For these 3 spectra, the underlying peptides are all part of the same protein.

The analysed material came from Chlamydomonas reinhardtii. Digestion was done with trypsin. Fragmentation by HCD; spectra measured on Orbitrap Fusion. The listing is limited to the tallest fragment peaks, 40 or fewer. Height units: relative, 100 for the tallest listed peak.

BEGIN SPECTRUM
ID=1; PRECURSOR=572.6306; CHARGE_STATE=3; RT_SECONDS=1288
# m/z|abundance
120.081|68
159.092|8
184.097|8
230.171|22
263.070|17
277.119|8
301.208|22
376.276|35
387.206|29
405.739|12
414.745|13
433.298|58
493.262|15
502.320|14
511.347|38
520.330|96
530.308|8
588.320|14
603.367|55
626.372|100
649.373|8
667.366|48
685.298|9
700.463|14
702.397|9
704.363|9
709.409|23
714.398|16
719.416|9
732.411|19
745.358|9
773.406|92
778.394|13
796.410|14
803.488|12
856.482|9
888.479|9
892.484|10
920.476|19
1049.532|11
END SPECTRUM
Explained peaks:
* 120.081 = F immonium
* 230.171 = cleaved tag
* 263.070 = int(DM[Oxidation])
* 277.119 = int(FE)
* 301.208 = b1
* 376.276 = y1
* 433.298 = y2
* 502.320 = y3-H2O
* 511.347 = b3
* 520.330 = y3
* 603.367 = y4-CH4SO
* 626.372 = b4
* 667.366 = y4
* 709.409 = b5-CH4SO
* 732.411 = y5-CH4SO
* 773.406 = b5
* 778.394 = y5-H2O
* 796.410 = y5
* 856.482 = b6-CH4SO
* 892.484 = a6
* 920.476 = b6
Assignment: [TMT6plex]-APIDM[Oxidation]FEM[Oxidation]SGK[TMT6plex] [99%]

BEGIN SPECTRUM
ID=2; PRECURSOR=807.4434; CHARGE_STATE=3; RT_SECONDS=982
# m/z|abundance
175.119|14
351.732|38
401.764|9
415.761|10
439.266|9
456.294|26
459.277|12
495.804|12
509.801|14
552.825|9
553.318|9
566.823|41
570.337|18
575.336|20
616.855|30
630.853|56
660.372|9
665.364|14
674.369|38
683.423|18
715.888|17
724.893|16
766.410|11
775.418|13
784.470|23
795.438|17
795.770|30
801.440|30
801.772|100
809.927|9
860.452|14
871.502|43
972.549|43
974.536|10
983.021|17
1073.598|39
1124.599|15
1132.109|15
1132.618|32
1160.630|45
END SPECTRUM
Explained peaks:
* 175.119 = y1
* 351.732 = b2^2
* 415.761 = b4^2
* 439.266 = y4-NH3
* 456.294 = y4
* 459.277 = b5^2
* 509.801 = b6^2
* 566.823 = b7^2
* 570.337 = y5
* 630.853 = b8^2
* 665.364 = b9-H2O^2
* 674.369 = b9^2
* 683.423 = y6
* 715.888 = b10-H2O^2
* 724.893 = b10^2
* 766.410 = b11-H2O^2
* 775.418 = b11^2
* 784.470 = y7
* 801.440 = p-H2O^3
* 801.772 = p-NH3^3
* 809.927 = b12-H2O^2
* 860.452 = b13-H2O^2
* 871.502 = y8
* 972.549 = y9
* 983.021 = b15^2
* 1073.598 = y10
* 1160.630 = y11
Assignment: [TMT6plex]-K[TMT6plex]DGASTNQSTTSTLNPLAR [99%]

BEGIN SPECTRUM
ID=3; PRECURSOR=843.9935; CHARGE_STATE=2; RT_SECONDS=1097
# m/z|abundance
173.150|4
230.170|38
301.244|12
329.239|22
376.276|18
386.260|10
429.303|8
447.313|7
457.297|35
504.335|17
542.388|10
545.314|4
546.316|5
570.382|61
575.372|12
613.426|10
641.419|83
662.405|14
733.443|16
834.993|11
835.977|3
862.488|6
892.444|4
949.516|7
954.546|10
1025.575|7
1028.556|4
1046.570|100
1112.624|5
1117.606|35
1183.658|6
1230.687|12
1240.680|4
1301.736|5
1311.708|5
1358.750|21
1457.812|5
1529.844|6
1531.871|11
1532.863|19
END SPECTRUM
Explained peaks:
* 230.170 = cleaved tag
* 301.244 = a1
* 329.239 = b1
* 376.276 = y1
* 386.260 = b2
* 429.303 = a3
* 447.313 = y2
* 457.297 = b3
* 504.335 = y3
* 542.388 = a4
* 570.382 = b4
* 575.372 = y4
* 613.426 = a5
* 641.419 = b5
* 662.405 = y5
* 733.443 = y6
* 834.993 = p-H2O^2
* 862.488 = y7
* 949.516 = y8
* 954.546 = b8
* 1025.575 = b9
* 1028.556 = y9-H2O
* 1046.570 = y9
* 1112.624 = b10
* 1117.606 = y10
* 1183.658 = b11
* 1230.687 = y11
* 1240.680 = b12
* 1301.736 = y12
* 1311.708 = b13
* 1358.750 = y13
Assignment: [TMT6plex]-VGALAPSEASAGAK[TMT6plex] [99%]

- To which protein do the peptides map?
  Ion transport domain-containing protein (CHLRE_09g390578v5, A0A2K3DE40).

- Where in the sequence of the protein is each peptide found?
  APIDMFEMSGK (984-994), KDGASTNQSTTSTLNPLAR (1099-1117), VGALAPSEASAGAK (1162-1175).

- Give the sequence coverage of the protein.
  44 of 1404 residues covered (3%).